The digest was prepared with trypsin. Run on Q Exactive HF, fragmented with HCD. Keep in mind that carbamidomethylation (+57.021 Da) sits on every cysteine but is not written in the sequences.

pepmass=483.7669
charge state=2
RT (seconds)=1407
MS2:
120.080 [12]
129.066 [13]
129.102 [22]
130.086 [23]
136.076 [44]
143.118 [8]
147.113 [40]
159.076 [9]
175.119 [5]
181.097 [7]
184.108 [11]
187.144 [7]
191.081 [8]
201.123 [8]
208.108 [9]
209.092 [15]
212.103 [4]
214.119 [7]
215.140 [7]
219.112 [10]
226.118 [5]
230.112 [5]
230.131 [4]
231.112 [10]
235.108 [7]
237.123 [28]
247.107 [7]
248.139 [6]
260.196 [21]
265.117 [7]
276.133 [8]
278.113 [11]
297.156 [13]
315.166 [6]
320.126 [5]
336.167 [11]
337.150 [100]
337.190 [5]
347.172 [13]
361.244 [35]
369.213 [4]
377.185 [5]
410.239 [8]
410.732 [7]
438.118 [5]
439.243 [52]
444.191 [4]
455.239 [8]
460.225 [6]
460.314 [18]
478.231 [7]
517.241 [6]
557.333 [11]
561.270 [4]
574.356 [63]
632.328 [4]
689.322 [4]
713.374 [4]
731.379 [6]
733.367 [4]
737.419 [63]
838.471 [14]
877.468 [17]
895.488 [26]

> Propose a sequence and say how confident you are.
1) AGTYNVTLK (confidence 99%)

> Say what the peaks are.
b2 at 129.066; y1-H2O at 129.102; y1-NH3 at 130.086; imm. Y at 136.076; y1 at 147.113; int GT at 159.076; int TL-CO at 187.144; int VT at 201.123; b3-H2O at 212.103; int NV at 214.119; int TL at 215.140; b3 at 230.112; int TY-CO at 237.123; int TY-H2O at 247.107; y2 at 260.196; int TY at 265.117; int YN at 278.113; int NVT-H2O at 297.156; int NVT at 315.166; y3 at 361.244; y6^2 at 369.213; y7-H2O^2 at 410.732; y8-H2O^2 at 439.243; y4 at 460.314; int TYNV at 478.231; y5-NH3 at 557.333; y5 at 574.356; b7-H2O at 689.322; y6 at 737.419; y7 at 838.471; y8-H2O at 877.468; y8 at 895.488

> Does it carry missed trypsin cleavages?
Missed sites: 0.

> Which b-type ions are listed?
b2 and b3.

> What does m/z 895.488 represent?
The peak at m/z 895.488 comes from y8, that is, the last 8 residues (GTYNVTLK), charge 1+.